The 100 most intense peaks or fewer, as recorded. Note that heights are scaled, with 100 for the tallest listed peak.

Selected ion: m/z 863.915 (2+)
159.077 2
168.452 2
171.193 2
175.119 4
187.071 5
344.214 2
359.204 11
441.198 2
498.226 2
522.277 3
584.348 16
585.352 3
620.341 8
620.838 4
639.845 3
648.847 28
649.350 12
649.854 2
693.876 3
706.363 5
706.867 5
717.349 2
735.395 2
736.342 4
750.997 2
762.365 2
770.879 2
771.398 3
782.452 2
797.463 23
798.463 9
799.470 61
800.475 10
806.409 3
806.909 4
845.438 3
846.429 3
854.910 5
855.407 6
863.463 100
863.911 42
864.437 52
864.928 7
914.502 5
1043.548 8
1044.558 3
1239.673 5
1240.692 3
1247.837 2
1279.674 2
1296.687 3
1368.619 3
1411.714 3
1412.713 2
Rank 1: DAEDGPVEDSKPKPSR 0.99
Modified residues: none; Calculated mass: 1725.8170 Da; Explained intensity: 56%; Protein: Troponin T, cardiac muscle (Tnnt2, P50753); Residues: 65-80; Species: Rattus norvegicus; Precursor neutral mass: 1725.815 Da; Stretches of unproven order: P6-V7, S10-K11, P12-K13, P14-S15
Annotated peaks:
  175.12 y1
  359.20 y3
  584.35 y5
  799.47 y7
  914.50 y8
  1043.55 y9
  522.28 y9²⁺
  1239.67 y11
  620.34 y11²⁺
  1296.69 y12
  648.85 y12²⁺
  1411.71 y13
  706.36 y13²⁺
  770.88 y14²⁺
  806.41 y15²⁺
  187.07 b2
  1368.62 b13
  782.45 y7-NH3
  1279.67 y12-NH3
  639.85 y12-H2O²⁺
  762.37 y14-NH3²⁺
  159.08 a2
  854.91 p-H2O²⁺
  855.41 p-NH3²⁺
  863.91 p²⁺
  441.20 PVED internal
  585.35 y5 iso1
  620.84 y11²⁺ iso1
  649.35 y12²⁺ iso1
  649.85 y12²⁺ iso2
  706.87 y13²⁺ iso1
  800.48 y7 iso1
  806.91 y15²⁺ iso1
  1044.56 y9 iso1
  1412.71 y13 iso1

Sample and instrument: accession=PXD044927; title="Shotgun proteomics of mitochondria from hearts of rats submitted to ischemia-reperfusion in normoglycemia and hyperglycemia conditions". Origin (species): Rattus norvegicus. The sample: material: cardiac mitochondria; treatment: ex vivo ischemia-reperfusion; medium: hyperglycemic Krebs-Henseleit buffer. Digest: trypsin. Instrument | Q Exactive HF.